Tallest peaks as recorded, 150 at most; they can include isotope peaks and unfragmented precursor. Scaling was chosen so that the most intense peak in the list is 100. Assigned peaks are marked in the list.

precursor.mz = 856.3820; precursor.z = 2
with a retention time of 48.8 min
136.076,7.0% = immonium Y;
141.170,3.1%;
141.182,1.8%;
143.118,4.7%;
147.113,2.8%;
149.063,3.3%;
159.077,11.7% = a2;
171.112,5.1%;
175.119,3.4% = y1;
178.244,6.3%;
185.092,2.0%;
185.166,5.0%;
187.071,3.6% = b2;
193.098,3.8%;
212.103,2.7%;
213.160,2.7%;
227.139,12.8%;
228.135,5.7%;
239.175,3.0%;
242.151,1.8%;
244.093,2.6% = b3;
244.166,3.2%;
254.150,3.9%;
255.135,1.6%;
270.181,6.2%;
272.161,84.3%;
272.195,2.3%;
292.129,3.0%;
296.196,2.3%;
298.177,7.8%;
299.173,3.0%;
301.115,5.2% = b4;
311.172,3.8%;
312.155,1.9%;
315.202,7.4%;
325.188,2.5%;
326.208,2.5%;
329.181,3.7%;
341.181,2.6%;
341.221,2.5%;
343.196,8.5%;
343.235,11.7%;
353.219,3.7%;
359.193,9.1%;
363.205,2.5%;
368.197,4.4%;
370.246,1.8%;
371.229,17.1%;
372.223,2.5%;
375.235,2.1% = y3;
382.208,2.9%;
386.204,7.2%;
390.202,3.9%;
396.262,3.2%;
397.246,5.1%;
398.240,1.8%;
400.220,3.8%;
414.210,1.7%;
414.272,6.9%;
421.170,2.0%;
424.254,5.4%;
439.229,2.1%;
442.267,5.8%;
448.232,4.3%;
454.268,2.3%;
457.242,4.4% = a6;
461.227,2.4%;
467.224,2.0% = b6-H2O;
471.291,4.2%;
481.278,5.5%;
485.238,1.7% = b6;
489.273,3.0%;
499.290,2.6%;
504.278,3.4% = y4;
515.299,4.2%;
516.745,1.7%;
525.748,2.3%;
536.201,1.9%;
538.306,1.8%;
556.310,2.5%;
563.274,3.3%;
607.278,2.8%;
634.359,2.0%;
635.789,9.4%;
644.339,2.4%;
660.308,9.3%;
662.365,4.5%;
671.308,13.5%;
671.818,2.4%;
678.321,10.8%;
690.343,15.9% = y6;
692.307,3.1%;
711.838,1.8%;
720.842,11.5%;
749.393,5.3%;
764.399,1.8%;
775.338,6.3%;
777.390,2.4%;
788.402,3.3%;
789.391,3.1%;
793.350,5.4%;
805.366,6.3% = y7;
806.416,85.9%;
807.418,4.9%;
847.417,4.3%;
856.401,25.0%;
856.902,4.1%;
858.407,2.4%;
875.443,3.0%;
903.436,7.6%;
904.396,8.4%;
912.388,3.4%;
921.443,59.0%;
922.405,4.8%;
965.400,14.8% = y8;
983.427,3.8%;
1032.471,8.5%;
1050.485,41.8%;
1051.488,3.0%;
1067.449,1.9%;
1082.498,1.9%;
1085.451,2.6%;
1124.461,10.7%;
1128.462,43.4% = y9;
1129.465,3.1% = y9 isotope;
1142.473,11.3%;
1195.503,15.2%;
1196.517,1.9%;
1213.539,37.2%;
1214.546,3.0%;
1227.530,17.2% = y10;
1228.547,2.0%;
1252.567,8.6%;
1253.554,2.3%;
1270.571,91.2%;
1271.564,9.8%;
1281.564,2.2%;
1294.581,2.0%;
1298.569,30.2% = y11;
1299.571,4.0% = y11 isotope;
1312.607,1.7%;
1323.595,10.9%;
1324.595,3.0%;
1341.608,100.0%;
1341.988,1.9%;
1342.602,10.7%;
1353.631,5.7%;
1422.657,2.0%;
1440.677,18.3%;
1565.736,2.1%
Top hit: GEGGIAVYC[Carbamidomethyl]DGEEVTR - 90%
PTMs: carbamidomethylation on C9 | Formula: C70H110N20O28S | Monoisotopic mass: 1710.7519 Da | Share of listed intensity explained: 14% | Cleavages seen: 12 of 15 | Neutral mass: 1710.749 Da

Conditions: Sample: Moorella thermoacetica ATCC 39073. Experimental condition: strain: ATCC 39073. Protein digestion was performed with trypsin. Instrument used: Orbitrap Fusion Lumos. Fragmentation used: HCD.